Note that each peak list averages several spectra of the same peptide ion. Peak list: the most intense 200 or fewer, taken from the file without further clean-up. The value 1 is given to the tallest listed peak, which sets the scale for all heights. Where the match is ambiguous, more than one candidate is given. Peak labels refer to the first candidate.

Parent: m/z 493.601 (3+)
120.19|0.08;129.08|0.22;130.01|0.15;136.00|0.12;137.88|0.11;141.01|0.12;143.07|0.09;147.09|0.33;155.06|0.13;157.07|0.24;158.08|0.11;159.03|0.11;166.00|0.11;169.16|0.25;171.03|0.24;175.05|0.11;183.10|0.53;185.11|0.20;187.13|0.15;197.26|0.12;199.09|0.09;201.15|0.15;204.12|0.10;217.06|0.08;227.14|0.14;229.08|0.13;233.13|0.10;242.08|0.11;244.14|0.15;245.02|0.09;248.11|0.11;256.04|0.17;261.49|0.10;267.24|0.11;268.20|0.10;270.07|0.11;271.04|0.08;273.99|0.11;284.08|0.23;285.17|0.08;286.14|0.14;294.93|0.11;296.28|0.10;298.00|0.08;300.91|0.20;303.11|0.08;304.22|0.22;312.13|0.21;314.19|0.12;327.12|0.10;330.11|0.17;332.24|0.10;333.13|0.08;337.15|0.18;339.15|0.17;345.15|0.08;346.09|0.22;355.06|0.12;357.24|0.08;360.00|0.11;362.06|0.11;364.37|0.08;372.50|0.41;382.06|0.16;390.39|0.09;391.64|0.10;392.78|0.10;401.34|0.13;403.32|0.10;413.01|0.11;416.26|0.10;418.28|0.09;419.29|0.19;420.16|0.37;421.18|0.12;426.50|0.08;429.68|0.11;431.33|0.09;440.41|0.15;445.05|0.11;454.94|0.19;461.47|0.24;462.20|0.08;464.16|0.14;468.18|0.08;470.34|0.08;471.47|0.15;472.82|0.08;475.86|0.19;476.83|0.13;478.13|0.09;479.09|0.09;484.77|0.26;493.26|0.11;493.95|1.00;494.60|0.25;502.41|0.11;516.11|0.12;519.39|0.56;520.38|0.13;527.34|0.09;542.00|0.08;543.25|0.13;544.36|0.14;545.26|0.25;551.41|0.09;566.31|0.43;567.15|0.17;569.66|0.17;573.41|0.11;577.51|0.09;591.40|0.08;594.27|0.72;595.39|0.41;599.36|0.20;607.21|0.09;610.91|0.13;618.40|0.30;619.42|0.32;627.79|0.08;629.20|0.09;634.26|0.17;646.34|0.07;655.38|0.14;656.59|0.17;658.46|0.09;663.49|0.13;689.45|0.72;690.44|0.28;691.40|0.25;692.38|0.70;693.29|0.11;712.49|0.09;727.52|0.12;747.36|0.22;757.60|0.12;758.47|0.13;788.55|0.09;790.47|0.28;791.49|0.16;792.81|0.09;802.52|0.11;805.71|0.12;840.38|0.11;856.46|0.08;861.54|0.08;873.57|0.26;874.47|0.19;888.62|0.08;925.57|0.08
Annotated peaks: 129.08 (y1-18), 136.00 (imm(Y)), 147.09 (y1), 420.16 (y4), 421.18 (y4 M+1), 431.33 (b4 or b8^2), 519.39 (y5), 520.38 (y5 M+1), 594.27 (b5), 618.40 (y6), 689.45 (y7), 690.44 (y7 M+1), 788.55 (y8), 790.47 (b7), 791.49 (b7 M+1), 861.54 (b8)
Likeliest peptide: FPEGYPVAVVSSVK - 0.99
Molecular formula: C70H107N15O20
Calculated mass: 1477.7817 Da
Bonds covered: 7 of 13
Source protein: Cell shape-determining protein MreC (mreC, P16926)
Residues whose order the peaks leave open: F1-Y5, S11-V13

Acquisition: Organism(s): Escherichia coli. Fragmentation by HCD. Fragment m/z values are accurate only to about 0.5.